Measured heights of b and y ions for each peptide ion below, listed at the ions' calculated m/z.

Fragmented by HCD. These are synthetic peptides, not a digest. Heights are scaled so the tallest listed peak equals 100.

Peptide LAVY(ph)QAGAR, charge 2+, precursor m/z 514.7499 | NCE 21
[422.689, 100] y7^2
[458.208, 35] y8^2
[844.371, 28] y7
[745.303, 27] y6
[185.128, 25] b2
[502.273, 9] y5
[284.197, 8] b3
[303.178, 8] y3
[374.215, 7] y4
[527.227, 6] b4
[915.408, 5] y8
[175.119, 3] y1
[655.285, 3] b5
[726.322, 3] b6
[246.156, 2] y2
[783.344, 1] b7
[854.381, 1] b8

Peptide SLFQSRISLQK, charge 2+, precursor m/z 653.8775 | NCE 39
[201.123, 100] b2
[1106.632, 97] y9
[719.383, 75] b6
[959.563, 74] y8
[831.505, 68] y7
[147.113, 53] y1
[919.500, 52] b8
[832.468, 50] b7
[1032.584, 40] b9
[1160.642, 23] b10
[275.171, 18] y2
[553.819, 18] y9^2
[475.287, 14] y4
[348.192, 12] b3
[388.255, 9] y3
[744.473, 8] y6
[360.195, 7] b6^2
[476.250, 6] b4
[588.372, 6] y5
[480.285, 4] y8^2
[416.737, 3] b7^2
[563.282, 3] b5
[610.362, 3] y10^2
[416.256, 2] y7^2

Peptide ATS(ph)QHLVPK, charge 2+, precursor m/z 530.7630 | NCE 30
[244.166, 100] y2
[817.360, 21] b7
[721.436, 15] y6
[147.113, 12] y1
[343.234, 12] y3
[718.292, 10] b6
[593.377, 6] y5
[173.092, 5] b2
[444.721, 4] y7^2
[456.318, 3] y4
[605.208, 3] b5
[888.434, 3] y7

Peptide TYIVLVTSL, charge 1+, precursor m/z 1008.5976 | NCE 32
[378.202, 100] b3
[265.118, 75] b2
[477.271, 69] b4
[590.355, 23] b5
[320.182, 5] y3
[219.134, 4] y2
[689.423, 4] b6